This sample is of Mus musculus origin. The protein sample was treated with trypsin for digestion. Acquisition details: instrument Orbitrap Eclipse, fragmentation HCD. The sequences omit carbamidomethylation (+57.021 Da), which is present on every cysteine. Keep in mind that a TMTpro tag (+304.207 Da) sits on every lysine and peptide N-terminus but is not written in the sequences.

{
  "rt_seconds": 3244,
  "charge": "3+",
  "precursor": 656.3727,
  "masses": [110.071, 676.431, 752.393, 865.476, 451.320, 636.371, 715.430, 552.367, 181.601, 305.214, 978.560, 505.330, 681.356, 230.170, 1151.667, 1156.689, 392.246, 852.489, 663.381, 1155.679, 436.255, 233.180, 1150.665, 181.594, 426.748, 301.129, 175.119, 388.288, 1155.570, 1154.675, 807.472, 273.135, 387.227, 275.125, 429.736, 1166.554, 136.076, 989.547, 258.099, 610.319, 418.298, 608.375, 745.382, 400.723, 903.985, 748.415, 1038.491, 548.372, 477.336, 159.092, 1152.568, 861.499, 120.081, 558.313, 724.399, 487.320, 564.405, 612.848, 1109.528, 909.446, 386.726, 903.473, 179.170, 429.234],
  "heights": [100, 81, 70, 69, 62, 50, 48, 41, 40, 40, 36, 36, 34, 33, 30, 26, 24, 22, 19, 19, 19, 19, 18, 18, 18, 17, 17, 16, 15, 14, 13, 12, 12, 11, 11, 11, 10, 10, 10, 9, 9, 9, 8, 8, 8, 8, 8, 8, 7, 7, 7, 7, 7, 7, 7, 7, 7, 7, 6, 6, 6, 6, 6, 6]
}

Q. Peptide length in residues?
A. Residues: 12.

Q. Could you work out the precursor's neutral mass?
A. Multiplying (m/z − 1.00728) by 3 gives a neutral mass of 1966.096 Da.

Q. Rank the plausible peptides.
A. MSSAALIHHYTK (confidence 0.99)

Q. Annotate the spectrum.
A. 110.071 [Imm-H], 136.076 [Imm-Y], 273.135 [int(HY-CO)], 275.125 [int(HH)], 301.129 [int(HY)], 305.214 [cleaved tag], 426.748 [y(4)++], 436.255 [b(1)], 451.320 [y(1)], 552.367 [y(2)], 558.313 [b(8)++], 610.319 [b(3)], 681.356 [b(4)], 715.430 [y(3)], 724.399 [a(5)], 752.393 [b(5)], 852.489 [y(4)], 865.476 [b(6)], 978.560 [b(7)], 989.547 [y(5)]

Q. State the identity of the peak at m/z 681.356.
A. The signal at m/z 681.356 is annotated b(4): the first 4 residues (MSSA), charge 1+.

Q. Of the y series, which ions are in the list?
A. y1, y2, y3, y4 and y5.